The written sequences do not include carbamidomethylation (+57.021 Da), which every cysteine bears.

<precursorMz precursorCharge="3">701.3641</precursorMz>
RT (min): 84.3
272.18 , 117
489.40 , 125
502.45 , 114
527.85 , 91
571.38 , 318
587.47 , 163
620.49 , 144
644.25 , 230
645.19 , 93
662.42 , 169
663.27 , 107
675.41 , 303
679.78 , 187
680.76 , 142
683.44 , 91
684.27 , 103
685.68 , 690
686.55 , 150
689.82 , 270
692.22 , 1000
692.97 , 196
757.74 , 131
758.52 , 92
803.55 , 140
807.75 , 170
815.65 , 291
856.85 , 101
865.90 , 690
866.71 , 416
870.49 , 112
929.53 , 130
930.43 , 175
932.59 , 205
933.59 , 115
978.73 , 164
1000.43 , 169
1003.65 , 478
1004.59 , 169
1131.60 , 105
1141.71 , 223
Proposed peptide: M[+15.9949]N[-17.0265]KTDLINAVAEQADLTKK (0.65)
Ions assigned: 489.40 (y4), 502.45 (y9^2+), 571.38 (b5-18 or y16-18^3+), 587.47 (y11^2+ or y5-17), 675.41 (y6), 757.74 (y14^2+), 803.55 (y7), 807.75 (b15^2+), 865.90 (y16^2+), 929.53 (b8), 932.59 (y8), 933.59 (y8 isotope), 978.73 (b18^2+), 1000.43 (b9), 1003.65 (y9), 1004.59 (y9 isotope)

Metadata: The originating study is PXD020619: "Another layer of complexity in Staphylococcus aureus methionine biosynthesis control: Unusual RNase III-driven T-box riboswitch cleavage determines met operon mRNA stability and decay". Source species: Staphylococcus aureus subsp. aureus str. Newman. The enzyme used for digestion was trypsin. The spectra were recorded with CID fragmentation. Fragment masses are of low resolution, good to about 0.5 m/z.